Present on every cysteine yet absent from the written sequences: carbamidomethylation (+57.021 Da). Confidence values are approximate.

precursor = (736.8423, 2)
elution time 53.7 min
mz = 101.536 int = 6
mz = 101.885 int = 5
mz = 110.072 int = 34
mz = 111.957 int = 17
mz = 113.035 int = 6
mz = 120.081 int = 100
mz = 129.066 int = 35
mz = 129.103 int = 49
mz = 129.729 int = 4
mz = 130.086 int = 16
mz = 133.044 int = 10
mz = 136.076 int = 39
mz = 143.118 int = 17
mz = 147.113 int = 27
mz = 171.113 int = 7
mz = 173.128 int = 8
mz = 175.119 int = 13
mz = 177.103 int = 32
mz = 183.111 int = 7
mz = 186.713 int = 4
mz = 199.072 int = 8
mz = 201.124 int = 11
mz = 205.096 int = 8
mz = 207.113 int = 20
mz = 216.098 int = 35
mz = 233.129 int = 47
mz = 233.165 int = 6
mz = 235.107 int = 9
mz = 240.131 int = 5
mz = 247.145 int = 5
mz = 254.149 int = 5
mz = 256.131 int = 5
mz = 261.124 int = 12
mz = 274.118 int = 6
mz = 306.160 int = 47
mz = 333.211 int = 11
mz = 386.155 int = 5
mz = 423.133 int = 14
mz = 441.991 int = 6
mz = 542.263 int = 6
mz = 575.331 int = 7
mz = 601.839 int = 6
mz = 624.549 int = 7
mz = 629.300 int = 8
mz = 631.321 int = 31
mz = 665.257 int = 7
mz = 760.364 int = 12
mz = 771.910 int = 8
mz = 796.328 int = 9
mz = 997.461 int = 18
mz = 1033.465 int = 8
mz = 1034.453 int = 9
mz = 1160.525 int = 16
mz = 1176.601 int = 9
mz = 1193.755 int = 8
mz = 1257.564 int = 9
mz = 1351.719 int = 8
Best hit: TNPYCDFLESVK, probability 99%
Mods: only the fixed ones
Elemental formula: C65H97N15O22S
Error: +3.2 ppm
Matched intensity: 42%
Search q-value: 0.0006
Source protein: phenylalanine--tRNA ligase (pheS, S5ZYM0)
Precursor neutral mass: 1471.670 Da
Order not shown by the fragments: T1-N2, C5-F7, L8-E9, S10-V11
Fragment ions: 120.081 immonium F, 129.103 y1-H2O, 130.086 y1-NH3, 133.044 immonium C(cam), 136.076 immonium Y, 147.113 y1, 199.072 b2-NH3, 216.098 b2, 333.211 y3, 423.133 int(CDF), 575.331 y5, 629.300 y10(2+), 796.328 int(PYCDFL), 997.461 y8, 1160.525 y9, 1257.564 y10

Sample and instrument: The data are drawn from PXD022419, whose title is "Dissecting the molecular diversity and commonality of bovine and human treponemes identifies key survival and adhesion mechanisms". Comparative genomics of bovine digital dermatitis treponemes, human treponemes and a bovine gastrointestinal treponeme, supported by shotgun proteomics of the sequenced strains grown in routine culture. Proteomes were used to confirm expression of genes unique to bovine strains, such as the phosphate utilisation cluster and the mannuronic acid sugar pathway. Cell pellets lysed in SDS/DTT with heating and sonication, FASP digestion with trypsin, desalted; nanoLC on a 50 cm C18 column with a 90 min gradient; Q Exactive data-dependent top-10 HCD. Recorded for this sample: organism: Treponema pedis; material: cell pellet. Protease used: trypsin. The data come from Q Exactive.